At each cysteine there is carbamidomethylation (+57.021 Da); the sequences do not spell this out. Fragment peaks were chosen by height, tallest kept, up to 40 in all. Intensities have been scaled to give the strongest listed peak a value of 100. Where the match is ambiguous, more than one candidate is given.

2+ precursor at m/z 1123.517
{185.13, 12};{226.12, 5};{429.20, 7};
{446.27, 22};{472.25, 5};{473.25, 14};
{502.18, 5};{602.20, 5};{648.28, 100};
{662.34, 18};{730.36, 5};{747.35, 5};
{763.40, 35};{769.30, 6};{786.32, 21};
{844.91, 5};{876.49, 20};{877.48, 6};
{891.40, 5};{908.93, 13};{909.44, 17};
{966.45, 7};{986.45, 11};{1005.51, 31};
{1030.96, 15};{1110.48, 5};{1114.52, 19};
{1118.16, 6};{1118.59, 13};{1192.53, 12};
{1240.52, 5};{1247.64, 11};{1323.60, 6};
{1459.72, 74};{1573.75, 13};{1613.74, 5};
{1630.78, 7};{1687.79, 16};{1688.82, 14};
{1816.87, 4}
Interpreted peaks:
y4	446.27
y6 +SE	662.34
y7 +T	763.40
y8 +I	876.49
y9 +E	1005.51
y10 +I	1118.59
y11 +E	1247.64
y13 +PD	1459.72
y13++	730.36
y14 +N	1573.75
y15 +G	1630.78
y16 +G	1687.79
y17 +E	1816.87
y17++	908.93
y18++ +D	966.45
y19++ +E	1030.96
b2 +AI	185.13
b4 +ED	429.20
b8	786.32
b12	1240.52
y15-NH3	1613.74
b8-NH3	769.30
p-NH3++	1114.52
Interpretation: AIEDEGGNPDEIEITSEGNKK with an M+1 precursor
Estimated confidence: good
PTMs: none
Backbone bonds with an ion: 14 of 20
Protein: Scaffold attachment factor B1 (SAFB, Q15424)
Measured neutral mass: 2245.019 Da (M+1 peak)
Order taken from the database: A1-I2, P9-D10, S16-E17, G18-K21

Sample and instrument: The sample was prepared from Homo sapiens. Experimental condition: material: cell lysate tryptic digest; method: 1D RP UHPLC-MS/MS, 360 min gradient. Digestion of the proteins employed trypsin. Frag. method: HCD.